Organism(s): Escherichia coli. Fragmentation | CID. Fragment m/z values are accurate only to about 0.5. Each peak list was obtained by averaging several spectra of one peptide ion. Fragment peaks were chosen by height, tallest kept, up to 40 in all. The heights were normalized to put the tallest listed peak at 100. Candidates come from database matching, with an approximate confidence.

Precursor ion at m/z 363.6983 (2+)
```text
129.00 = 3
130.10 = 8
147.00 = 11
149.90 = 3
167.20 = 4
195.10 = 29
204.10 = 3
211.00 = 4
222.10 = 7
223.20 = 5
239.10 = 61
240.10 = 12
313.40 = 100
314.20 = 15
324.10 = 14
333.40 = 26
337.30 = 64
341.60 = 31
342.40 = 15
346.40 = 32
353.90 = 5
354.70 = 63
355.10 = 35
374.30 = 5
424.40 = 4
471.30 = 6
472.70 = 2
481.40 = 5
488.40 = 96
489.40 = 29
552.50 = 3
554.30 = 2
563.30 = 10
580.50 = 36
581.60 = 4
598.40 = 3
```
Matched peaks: y1+ +K = 147.00, y4+ +AGV = 374.30, y5+ +N = 488.40, y6++ +H = 313.40, b2+ +TH = 239.10, b4+ +NA = 424.40, b5+ +G = 481.40, b6+ +V = 580.50, y1-NH3+ = 130.10, y5-NH3+ = 471.30, b6-NH3+ = 563.30, prec-H2O++ = 354.70, y5+ iso1 = 489.40, b6+ iso1 = 581.60
Sequence: THNAGVK, 99%
Monoisotopic mass: 725.3820 Da | Intensity explained: 58% | Taxon: Escherichia coli | Order not fixed by the main ion series: none